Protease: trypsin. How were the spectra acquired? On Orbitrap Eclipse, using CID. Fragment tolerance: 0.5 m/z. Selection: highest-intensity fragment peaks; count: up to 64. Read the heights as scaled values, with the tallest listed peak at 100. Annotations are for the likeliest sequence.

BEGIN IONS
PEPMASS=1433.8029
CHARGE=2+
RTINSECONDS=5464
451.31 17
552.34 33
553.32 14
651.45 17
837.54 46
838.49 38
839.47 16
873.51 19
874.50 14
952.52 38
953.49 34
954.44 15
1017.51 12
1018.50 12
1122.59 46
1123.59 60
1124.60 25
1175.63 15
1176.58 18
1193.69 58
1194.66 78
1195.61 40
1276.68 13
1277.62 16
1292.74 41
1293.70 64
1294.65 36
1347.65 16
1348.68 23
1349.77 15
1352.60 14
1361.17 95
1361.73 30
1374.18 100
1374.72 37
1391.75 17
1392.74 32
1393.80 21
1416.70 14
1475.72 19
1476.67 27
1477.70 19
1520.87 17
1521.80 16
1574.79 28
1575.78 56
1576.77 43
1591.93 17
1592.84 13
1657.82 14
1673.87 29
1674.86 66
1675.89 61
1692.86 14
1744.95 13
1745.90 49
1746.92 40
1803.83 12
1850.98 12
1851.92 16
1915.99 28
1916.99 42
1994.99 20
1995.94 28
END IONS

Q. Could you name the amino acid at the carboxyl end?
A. Lysine (K)

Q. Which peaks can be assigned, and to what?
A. y1 = 451.31 | y2 = 552.34 | y3 = 651.45 | y4 = 837.54 | y5 = 952.52 | y7 = 1122.59 | y8 = 1193.69 | y9 = 1292.74 | y10 = 1391.75 | b5 = 873.51 | b7 = 1017.51 | b9 = 1175.63 | b10 = 1276.68 | b11 = 1347.65 | b12 = 1475.72 | b13 = 1574.79 | b14 = 1673.87 | b15 = 1744.95 | y8-NH3 = 1176.58 | y2 isotope = 553.32

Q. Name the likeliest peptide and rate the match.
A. (tmtpro)-VLNNQGSGTTAQVVAGIDWVTK(tmtpro), 99%

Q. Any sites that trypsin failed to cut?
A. Zero.

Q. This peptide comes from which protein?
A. Alkaline serine exoprotease A (KY5_5185, A0A291QFG7), residues 224 to 245.